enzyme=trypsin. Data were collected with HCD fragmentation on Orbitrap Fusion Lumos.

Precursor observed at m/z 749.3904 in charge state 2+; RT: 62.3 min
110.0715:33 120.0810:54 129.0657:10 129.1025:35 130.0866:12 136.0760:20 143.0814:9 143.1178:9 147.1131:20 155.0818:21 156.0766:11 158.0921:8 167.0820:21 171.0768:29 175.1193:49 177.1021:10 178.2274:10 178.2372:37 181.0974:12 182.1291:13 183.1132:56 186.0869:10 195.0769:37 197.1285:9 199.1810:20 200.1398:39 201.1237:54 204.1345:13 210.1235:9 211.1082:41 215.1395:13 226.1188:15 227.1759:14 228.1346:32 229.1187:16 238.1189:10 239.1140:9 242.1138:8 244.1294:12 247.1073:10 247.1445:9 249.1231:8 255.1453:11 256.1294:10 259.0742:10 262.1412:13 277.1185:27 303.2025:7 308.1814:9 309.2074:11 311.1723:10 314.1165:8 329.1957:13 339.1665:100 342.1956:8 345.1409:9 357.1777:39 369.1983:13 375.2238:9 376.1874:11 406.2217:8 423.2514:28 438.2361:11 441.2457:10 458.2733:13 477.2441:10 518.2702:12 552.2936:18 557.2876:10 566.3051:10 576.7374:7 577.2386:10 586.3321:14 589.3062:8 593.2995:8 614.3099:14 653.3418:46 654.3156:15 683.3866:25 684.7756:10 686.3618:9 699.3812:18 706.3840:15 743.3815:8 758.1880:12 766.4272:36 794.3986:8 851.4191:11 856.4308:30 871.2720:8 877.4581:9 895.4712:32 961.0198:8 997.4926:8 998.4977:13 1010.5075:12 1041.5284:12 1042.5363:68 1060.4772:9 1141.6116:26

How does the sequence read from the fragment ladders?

Neutral precursor mass: 1496.766 Da, from m/z 749.3904 at charge 2+.

We read the y series from the C-terminus, starting from water plus a proton (19.018):
y 309.2074: +290.1896 = a gap that this step does not resolve
y 423.2514: +114.0440 = N
y 552.2936: +129.0422 = E
y 653.3418: +101.0482 = T
y 766.4272: +113.0854 = L/I
y 895.4712: +129.0440 = E
y 1042.5363: +147.0651 = F
y 1141.6116: +99.0753 = V
MH+ - last y ion: 356.16 = a gap that this step does not resolve

b series, read from the N-terminus, starting from a proton (1.007):
b2 229.1187: +228.1114 = a mass that would fit D + L/I, or E + V, or M + P
b3 357.1777: +128.0590 = Q

Partial sequence: {228.1114}QVFELTEN{290.1896}. L stands for leucine or isoleucine, which have the same mass.

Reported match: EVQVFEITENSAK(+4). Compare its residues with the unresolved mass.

228.1114: EV, 228.111 by calculation
290.1896: SAK(+4), 290.189 by calculation
The whole peptide comes to 1496.766 Da, against 1496.766 measured.

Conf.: 99%
Fragment ions:
- y3+, 309.2074
- y4+, 423.2514
- y5+, 552.2936
- y6+, 653.3418
- y7+, 766.4272
- y8+, 895.4712
- y9+, 1042.5363
- y10+, 1141.6116
- b2+, 229.1187
- b3+, 357.1777
- y4-NH3+, 406.2217
- y8-H2O+, 877.4581
- b2-H2O+, 211.1082
- b3-H2O+, 339.1665
- b4-H2O+, 438.2361
- a2+, 201.1237
- internal TEN, 345.1409
- internal VFE, 376.1874
- immonium F, 120.0810